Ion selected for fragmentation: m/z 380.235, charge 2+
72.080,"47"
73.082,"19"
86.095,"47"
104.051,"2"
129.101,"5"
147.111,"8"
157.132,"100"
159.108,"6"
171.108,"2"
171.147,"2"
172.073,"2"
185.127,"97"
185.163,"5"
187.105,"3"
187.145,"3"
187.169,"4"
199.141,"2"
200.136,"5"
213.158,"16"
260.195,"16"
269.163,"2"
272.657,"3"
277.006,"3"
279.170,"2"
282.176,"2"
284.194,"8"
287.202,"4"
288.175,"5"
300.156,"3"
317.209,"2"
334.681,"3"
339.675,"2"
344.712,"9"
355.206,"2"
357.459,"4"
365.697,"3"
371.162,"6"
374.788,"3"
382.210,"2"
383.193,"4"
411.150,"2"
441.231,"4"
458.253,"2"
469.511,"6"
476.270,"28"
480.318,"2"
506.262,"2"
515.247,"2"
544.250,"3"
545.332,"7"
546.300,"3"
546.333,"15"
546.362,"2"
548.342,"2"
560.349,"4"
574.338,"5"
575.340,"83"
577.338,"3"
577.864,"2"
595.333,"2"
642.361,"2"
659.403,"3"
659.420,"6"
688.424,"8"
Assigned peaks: 147.111 -> y1 +K | 260.195 -> y2 +L | 476.270 -> y4 +SE | 575.340 -> y5 +V | 288.175 -> y5++ | 688.424 -> y6 +L | 344.712 -> y6++ | 185.127 -> b2 +AL | 284.194 -> b3 +V | 129.101 -> y1-H2O | 458.253 -> y4-H2O | 279.170 -> y5-H2O++ | 595.333 -> b6-H2O | 157.132 -> a2 | 185.163 -> int LV-CO | 213.158 -> int LV | 72.080 -> immonium V | 86.095 -> immonium L/I
Peptide call: ALVSELK
Assignment confidence: 0.90
Explained intensity: 74%; Cleavages seen: 5 of 6

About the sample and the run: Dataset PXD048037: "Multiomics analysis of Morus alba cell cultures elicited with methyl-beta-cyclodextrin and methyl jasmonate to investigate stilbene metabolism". The sample comes from Morus alba. Conditions of this sample: material: suspension culture cells; extract: total protein, phenol extraction, tryptic digest; treatment: control (unelicited); time: 24 h. Enzyme used for proteolysis: trypsin. The spectra come from 6550 iFunnel Q-TOF LC/MS, and fragmentation was by CID.